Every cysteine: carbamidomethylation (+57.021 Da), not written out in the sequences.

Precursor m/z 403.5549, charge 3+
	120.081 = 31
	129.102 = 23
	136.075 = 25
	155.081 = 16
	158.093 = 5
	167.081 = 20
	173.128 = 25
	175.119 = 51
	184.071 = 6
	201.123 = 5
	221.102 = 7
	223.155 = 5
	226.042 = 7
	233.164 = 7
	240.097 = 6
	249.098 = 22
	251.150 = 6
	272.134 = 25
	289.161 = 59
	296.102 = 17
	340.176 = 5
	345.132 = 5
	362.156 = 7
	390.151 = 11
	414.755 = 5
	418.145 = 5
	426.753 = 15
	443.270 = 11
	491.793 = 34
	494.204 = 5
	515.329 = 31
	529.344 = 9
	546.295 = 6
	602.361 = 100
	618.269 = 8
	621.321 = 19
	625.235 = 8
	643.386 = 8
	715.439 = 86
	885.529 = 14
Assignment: NNQHISLLNR - 99%
Mods: none | Formula: C50H85N19O16 | Theoretical neutral mass: 1207.6422 Da | Explained intensity: 55% | Backbone bonds with an ion: 6 of 9 | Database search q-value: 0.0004 | Precursor neutral mass: 1207.643 Da | Stretches of unproven order: N1-Q3
Peak annotations: y1-NH3 (158.093), internal IS-CO (173.128), y1 (175.119), internal IS (201.123), internal HI-CO (223.155), internal HI (251.150), y2-NH3 (272.134), y2 (289.161), y7++ (426.753), b4 (494.204), y4 (515.329), y5 (602.361), y6 (715.439)

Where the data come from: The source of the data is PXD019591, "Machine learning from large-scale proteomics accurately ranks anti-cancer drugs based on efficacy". Species: Homo sapiens. Sample conditions: material: cancer cell line. Digested with trypsin. Data were collected on Q Exactive Plus.